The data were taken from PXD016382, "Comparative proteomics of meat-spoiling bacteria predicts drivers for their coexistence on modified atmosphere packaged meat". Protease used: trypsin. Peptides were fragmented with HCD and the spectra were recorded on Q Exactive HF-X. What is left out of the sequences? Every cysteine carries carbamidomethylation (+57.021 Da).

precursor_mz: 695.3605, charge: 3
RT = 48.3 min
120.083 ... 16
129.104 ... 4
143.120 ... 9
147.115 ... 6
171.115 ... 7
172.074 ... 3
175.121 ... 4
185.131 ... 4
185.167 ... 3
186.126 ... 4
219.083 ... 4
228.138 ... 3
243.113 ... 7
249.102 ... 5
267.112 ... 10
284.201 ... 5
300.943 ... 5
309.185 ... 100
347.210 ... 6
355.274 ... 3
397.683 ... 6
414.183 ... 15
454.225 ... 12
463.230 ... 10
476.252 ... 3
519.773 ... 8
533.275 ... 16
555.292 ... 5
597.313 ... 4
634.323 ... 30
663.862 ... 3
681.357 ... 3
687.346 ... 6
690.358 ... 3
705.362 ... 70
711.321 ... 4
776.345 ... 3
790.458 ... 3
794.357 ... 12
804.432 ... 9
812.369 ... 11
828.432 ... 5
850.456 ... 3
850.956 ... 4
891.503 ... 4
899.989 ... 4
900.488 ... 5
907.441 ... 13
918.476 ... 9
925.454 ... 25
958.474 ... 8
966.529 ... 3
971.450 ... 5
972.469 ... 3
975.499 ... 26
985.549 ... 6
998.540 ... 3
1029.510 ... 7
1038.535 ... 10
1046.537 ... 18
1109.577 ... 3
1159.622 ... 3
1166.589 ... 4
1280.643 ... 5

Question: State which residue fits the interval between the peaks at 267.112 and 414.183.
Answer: The gap is 147.071, which matches phenylalanine (F), residue mass 147.068.

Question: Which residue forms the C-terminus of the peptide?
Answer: R = arginine.

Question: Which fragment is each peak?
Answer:
y1: 175.121
y3: 347.210
y4: 476.252
y5: 533.275
y6: 634.323
y7: 705.362
y8: 804.432
y9: 918.476
y10: 975.499
y11: 1046.537
y12: 1159.622
b2: 267.112
b3: 414.183
b6: 711.321
b7: 812.369
b8: 925.454
b8++: 463.230
b9: 1038.535
b9++: 519.773
b10: 1109.577
b10++: 555.292
b11: 1166.589
b12: 1280.643
b13++: 690.358
y7-H2O: 687.346
y10-NH3: 958.474
y11-NH3: 1029.510
y18-H2O++: 900.488
b2-H2O: 249.102
b7-H2O: 794.357
b7-H2O++: 397.683
b8-H2O: 907.441
b8-H2O++: 454.225
b13-H2O++: 681.357
internal VA-CO: 143.120
internal VA: 171.115
internal GN: 172.074
internal IA: 185.131
internal AGN: 243.113
imm(F): 120.083

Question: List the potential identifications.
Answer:
#1 EHFPEATLIAGNVATGEATR (confident, 99%)

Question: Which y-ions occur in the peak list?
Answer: y1, y3, y4, y5, y6, y7, y8, y9, y10, y11 and y12.

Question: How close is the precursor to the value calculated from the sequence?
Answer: Expected m/z 695.3518; deviation +12.6 ppm.

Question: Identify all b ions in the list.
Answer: b2, b3, b6, b7, b8, b9, b10, b11, b12 and b13.

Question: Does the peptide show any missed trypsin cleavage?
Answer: None.